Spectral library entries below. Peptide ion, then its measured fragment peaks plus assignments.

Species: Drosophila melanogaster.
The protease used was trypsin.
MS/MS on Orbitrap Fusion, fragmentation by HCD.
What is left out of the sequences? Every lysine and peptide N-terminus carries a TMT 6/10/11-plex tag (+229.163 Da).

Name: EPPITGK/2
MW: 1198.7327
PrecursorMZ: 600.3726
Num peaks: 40
170.093 2
173.150 2
175.119 2
176.160 4
183.149 9 int(PI-CO)
188.160 3
195.113 2 int(PP)
211.144 6 int(PI)
230.170 53 tag ion
248.181 4
273.212 4
301.207 11
308.197 4 int(PPI)
331.218 42 a1
359.213 73 b1
372.744 12 y5^2+
376.276 9 y1
409.245 3 int(PPIT)
421.271 56 y6^2+
433.297 18 y2
456.266 11 b2
484.277 3
534.345 44 y3
591.369 3 p-H2O^2+
638.408 3 a4
647.430 12 y4
666.404 5 b4
683.409 5
684.408 10
686.416 8
744.482 34 y5
767.451 3 b5
797.509 2
823.525 3 y6-H2O
841.535 100 y6
952.567 3
970.578 5
1041.615 7
1042.615 16
1044.622 12
Estimated probability: 0.99

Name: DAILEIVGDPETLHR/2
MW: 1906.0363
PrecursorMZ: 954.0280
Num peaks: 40
175.119 16 y1
230.170 14 tag ion
248.181 2
252.145 4
273.212 4
295.151 6 y2-NH3
312.177 4 y2
328.150 3 int(PET)
345.197 21 b1
376.275 3
388.239 11 a2
416.234 33 b2
501.323 11 a3
526.309 10 y4
529.318 31 b3
550.298 3
578.293 3 int(PETLH)
614.407 3 a4
642.402 17 b4
692.372 4
708.379 3
734.394 3 y6-H2O
735.376 7 y6-NH3
743.450 4 a5
752.405 100 y6
771.445 33 b5
856.534 2 a6
884.529 14 b6
924.454 3 y8
983.597 6 b7
1023.521 4 y9
1136.605 3 y10
1155.645 14 b9
1265.647 3 y11
1266.651 4 y11 M+1
1378.731 3 y12
1379.735 5 y12 M+1
1563.855 3
1750.920 3
1752.926 3
Estimated probability: 0.99

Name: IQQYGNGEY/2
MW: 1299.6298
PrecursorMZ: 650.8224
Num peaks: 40
136.076 59 immonium Y
159.077 6 int(GE-CO)
165.055 20
172.072 12 int(GN)
182.081 31 y1
187.072 11 int(GE)
229.093 10 int(GNG)
230.170 38 tag ion
247.108 13
284.088 9
293.113 17 y2-H2O
295.104 6
313.114 9
315.260 16 a1
341.109 6
343.254 36 b1
359.211 8
376.276 20
443.318 6 a2
471.313 65 b2
475.345 9
487.250 6
488.340 16
495.764 19
546.382 9
571.377 24 a3
588.320 8
599.372 100 b3
661.409 13
717.363 14
734.441 18 a4
762.436 32 b4
819.458 26 b5
836.484 7
846.406 14
905.506 7 a6
933.501 18 b6
975.448 9
990.522 14 b7
1074.544 6
Estimated probability: 0.99

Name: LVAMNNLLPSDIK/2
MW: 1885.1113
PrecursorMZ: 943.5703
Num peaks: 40
120.081 13
136.076 10
175.119 11
186.087 9
188.160 8
230.170 100 tag ion
248.181 17
275.103 7
315.259 9 a1
343.254 22 b1
349.150 9
376.275 55 y1
413.130 8
442.322 18 b2
458.797 8
460.182 8
463.307 50
489.359 20 y2
513.359 15 b3
522.826 9
562.376 21
573.350 12
587.347 31
643.889 17
644.392 20
675.460 8
678.400 21
687.405 26
691.418 11 y4
704.252 6
727.934 13
758.442 6 b5
788.471 35 y5
820.462 6
872.486 13 b6
901.557 6 y6
904.532 9
983.524 6
985.571 10 b7
1098.654 9 b8
Estimated probability: 0.90